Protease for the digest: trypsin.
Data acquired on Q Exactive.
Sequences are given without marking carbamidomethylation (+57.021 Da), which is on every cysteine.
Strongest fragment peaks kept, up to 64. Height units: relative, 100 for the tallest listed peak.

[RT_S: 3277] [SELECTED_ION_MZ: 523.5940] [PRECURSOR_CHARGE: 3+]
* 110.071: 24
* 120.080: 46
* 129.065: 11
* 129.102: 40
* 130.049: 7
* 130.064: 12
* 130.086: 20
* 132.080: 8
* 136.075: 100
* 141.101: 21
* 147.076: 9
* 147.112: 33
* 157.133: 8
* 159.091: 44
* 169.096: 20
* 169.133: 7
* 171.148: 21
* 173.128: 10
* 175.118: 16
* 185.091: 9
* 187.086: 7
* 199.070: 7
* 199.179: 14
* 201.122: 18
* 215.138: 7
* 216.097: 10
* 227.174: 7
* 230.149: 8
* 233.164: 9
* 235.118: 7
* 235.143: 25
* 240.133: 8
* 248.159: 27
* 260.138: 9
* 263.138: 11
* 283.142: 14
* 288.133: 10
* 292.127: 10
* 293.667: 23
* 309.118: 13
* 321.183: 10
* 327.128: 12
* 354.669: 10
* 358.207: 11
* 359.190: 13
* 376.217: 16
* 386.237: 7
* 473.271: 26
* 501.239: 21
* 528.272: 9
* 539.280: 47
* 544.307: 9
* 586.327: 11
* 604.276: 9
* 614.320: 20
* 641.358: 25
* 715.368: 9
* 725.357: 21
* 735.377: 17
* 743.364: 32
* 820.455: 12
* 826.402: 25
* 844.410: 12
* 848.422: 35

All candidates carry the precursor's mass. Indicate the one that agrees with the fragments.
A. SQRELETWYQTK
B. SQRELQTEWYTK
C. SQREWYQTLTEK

SQRELETWYQTK, candidate A. The number of matched b and y ions is 11 for A, 5 for B and 3 for C.

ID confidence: very high
Peak assignments: {"129.102": "y1-H2O", "130.086": "y1-NH3", "136.075": "imm. Y", "147.112": "y1", "159.091": "imm. W", "199.070": "b2-NH3", "216.097": "b2", "230.149": "y2-H2O", "248.159": "y2", "260.138": "TW-CO internal", "288.133": "TW internal", "292.127": "YQ internal", "354.669": "y5-NH3 2+", "358.207": "y3-H2O", "359.190": "y3-NH3", "376.217": "y3", "501.239": "b4", "528.272": "RELE internal", "539.280": "y4", "586.327": "a5", "614.320": "b5", "715.368": "a6", "725.357": "y5", "743.364": "b6", "826.402": "y6", "844.410": "b7"}